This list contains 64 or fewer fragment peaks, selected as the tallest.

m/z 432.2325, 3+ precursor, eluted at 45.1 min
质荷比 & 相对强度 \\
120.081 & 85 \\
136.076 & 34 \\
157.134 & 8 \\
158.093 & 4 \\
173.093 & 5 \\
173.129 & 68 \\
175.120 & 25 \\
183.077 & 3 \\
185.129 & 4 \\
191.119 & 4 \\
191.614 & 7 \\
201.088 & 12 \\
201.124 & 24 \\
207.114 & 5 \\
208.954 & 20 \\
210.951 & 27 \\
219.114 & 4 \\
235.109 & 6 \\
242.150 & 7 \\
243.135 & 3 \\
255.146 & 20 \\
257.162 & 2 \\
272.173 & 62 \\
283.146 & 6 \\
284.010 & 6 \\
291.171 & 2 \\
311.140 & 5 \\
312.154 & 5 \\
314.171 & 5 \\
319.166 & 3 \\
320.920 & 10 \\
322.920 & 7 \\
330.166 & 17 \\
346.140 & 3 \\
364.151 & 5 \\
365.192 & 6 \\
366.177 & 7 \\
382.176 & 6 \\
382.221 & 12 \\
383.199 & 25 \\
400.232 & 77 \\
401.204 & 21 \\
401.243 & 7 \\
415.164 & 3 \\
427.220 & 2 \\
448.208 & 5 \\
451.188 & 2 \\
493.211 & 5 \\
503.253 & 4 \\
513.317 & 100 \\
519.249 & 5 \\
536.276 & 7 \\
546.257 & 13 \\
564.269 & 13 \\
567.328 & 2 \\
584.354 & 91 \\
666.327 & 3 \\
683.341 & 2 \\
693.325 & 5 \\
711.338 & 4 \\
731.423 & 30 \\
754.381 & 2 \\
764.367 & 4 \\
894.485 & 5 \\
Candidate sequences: {"SLEAYFAIQPR": "99%"}
Modifications: none
Chemical formula: C60H91N15O17
Theoretical neutral mass: 1293.6717 Da
Neutral mass: 1293.676 Da
Order taken from the database: S1-L2
Marked peaks:
  175.120 y1
  272.173 y2
  400.232 y3
  513.317 y4
  257.162 y4 2+
  584.354 y5
  731.423 y6
  894.485 y7
  201.124 b2
  330.166 b3
  401.204 b4
  564.269 b5
  711.338 b6
  158.093 y1-NH3
  255.146 y2-NH3
  382.221 y3-H2O
  567.328 y5-NH3
  312.154 b3-H2O
  546.257 b5-H2O
  693.325 b6-H2O
  764.367 b7-H2O
  173.129 a2
  536.276 a5
  683.341 a6
  157.134 AI-CO internal
  173.093 EA-CO internal
  183.077 EA-H2O internal
  185.129 AI internal
  191.119 FA-CO internal
  201.088 EA internal
  207.114 AY-CO internal
  219.114 FA internal
  235.109 AY internal
  242.150 IQ internal
  243.135 LE internal
  283.146 YF-CO internal
  311.140 YF internal
  314.171 LEA internal
  346.140 EAY-H2O internal
  364.151 EAY internal
  382.176 AYF internal
  120.081 imm F
  136.076 imm Y

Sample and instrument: Derived from Homo sapiens. The digesting enzyme was trypsin. Precursors were fragmented using HCD.